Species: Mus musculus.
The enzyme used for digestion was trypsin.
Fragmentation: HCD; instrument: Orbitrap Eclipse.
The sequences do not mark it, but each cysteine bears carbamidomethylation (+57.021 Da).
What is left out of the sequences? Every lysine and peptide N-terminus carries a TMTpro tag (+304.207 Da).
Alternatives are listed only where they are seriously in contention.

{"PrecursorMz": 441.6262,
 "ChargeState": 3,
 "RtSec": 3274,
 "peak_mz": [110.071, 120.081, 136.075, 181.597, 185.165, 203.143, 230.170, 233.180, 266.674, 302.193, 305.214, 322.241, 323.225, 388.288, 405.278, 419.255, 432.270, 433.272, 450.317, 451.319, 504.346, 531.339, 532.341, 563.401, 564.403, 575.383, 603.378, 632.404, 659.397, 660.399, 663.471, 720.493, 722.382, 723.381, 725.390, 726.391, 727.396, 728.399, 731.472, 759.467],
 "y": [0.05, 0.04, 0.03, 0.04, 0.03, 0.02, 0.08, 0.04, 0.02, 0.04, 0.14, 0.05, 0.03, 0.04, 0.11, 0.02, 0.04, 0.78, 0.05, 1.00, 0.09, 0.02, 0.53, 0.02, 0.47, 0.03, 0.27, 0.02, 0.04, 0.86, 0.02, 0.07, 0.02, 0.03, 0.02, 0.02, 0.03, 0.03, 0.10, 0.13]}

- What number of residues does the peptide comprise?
  Residue count: 7.

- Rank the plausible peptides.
    QVAGVIK	0.99

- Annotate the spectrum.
  y1 (451.319), y2 (564.403), y3 (663.471), y4 (720.493), b1 (433.272), b2 (532.341), b3 (603.378), b4 (660.399), b5 (759.467), a1 (405.278), a2 (504.346), a3 (575.383), a4 (632.404), a5 (731.472), intact tag (305.214)

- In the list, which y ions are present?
  y1, y2, y3 and y4.